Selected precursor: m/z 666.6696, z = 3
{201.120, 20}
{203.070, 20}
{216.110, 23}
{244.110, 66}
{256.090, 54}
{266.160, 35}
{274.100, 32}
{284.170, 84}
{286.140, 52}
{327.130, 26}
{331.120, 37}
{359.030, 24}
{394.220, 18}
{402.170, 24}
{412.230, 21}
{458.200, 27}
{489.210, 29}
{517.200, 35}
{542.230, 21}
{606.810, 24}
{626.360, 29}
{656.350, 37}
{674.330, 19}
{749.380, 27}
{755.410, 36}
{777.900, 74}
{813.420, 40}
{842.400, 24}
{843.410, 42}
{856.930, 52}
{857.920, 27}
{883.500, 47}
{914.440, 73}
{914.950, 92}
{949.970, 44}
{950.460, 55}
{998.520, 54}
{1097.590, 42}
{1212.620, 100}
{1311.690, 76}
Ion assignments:
244.110	internal GW
266.160	y2-H2O+
284.170	y2+
286.140	b3+
394.220	y3-H2O+
412.230	y3+
458.200	internal GWVD
606.810	y10++
626.360	y5+
656.350	y11++
749.380	y12++
755.410	y6+
777.900	y13++
813.420	y14++
856.930	y15++
857.920	b16++
883.500	y7+
914.440	y16++
949.970	y17++
998.520	y8+
1097.590	y9+
1212.620	y10+
1311.690	y11+
Peptide: VADSAGWVDVDKETLQHK 99%
Modified residues: none
Calculated mass: 1996.9854 Da
Explained intensity: 65%
Taxon: Rattus norvegicus
Residues whose order the peaks leave open: T14-L15, H17-K18

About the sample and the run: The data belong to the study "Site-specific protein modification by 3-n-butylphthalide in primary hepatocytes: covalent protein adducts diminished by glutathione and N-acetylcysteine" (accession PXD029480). Sample: Rattus norvegicus. The study compares the hepatotoxicity of 3-n-butylphthalide and its major metabolites in primary human and rat hepatocytes, and maps covalent protein adducts formed by the reactive metabolite 3-OH-NBP. It also tests whether glutathione or N-acetylcysteine reduces these adducts. The single deposited run appears to be a control sample from rat hepatocytes. Protease for the digest: trypsin. The measurements were made on Q Exactive HF-X.